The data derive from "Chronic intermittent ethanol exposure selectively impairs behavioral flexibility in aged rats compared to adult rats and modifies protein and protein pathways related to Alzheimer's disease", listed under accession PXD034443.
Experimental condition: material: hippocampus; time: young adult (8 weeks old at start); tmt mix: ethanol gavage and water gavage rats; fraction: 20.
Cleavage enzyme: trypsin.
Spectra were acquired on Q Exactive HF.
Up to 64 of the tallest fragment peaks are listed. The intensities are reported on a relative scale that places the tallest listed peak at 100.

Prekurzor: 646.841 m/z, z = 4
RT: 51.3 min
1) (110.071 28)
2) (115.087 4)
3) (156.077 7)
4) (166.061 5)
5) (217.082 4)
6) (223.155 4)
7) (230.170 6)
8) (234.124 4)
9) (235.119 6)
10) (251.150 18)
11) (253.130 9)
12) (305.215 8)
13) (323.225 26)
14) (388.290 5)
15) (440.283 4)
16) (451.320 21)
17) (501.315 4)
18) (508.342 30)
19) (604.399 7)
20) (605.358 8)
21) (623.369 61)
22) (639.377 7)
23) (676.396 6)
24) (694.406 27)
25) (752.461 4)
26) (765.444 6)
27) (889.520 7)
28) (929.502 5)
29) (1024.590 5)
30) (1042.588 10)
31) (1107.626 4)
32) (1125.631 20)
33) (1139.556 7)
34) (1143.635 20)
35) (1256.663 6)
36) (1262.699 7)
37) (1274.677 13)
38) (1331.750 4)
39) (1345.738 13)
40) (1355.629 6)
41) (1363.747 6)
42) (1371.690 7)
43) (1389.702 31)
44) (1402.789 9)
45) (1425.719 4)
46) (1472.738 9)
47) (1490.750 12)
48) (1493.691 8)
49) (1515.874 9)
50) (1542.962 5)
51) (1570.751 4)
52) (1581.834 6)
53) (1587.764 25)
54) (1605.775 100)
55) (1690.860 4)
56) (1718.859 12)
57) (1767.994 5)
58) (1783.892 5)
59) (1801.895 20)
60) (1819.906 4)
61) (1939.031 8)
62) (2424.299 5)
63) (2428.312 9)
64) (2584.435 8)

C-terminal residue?
Lysine, i.e. K.

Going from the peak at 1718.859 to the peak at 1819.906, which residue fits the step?
The difference is 101.047, which corresponds to threonine (T), residue mass 101.048.

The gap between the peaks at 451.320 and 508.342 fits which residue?
The gap amounts to 57.022; the matching residue is glycine (G) at residue mass 57.021.

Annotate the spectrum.
m/z 110.071: H immonium
m/z 217.082: int DT
m/z 305.215: cleaved tag
m/z 451.320: y1
m/z 508.342: y2
m/z 605.358: y3-H2O
m/z 623.369: y3
m/z 676.396: y4-H2O
m/z 694.406: y4
m/z 765.444: y5
m/z 929.502: b6
m/z 1042.588: b7
m/z 1125.631: b8-H2O
m/z 1143.635: b8
m/z 1256.663: b9-H2O
m/z 1274.677: b9
m/z 1371.690: b10-H2O
m/z 1389.702: b10
m/z 1472.738: b11-H2O
m/z 1490.750: b11
m/z 1587.764: b12-H2O
m/z 1605.775: b12
m/z 1690.860: a13
m/z 1718.859: b13
m/z 1801.895: b14-H2O
m/z 1819.906: b14

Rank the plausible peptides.
(+304.21)-LHTTGDLTMDTDLTAAN(+0.98)GK(+304.21)
How sure: 99%

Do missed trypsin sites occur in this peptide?
It has none.

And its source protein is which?
Heat shock 70 kDa protein 12A (Hspa12a, A0A8I6A691), residues 159 to 177 (not unique: other genes encoding it, 1).

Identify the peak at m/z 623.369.
The peak at m/z 623.369 is assigned to y3, which represents the last 3 residues (NGK), charge 1+.